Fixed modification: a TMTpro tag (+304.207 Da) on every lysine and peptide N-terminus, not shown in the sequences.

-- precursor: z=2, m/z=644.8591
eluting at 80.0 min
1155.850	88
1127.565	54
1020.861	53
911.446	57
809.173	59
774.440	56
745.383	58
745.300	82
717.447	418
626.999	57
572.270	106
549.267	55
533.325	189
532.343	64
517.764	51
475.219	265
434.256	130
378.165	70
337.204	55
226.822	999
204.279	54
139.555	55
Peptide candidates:
* EVLAPPPFD - 0.99
Mods: only the fixed ones
Theoretical neutral mass: 1287.7035 Da
Bonds covered: 5 of 8
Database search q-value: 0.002
Fragment annotation: y3 = 378.17 | b1 = 434.26 | y4 = 475.22 | b2 = 533.33 | y5 = 572.27 | b4 = 717.45

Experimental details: Digestion enzyme: trypsin. Recorded on Orbitrap Fusion Lumos.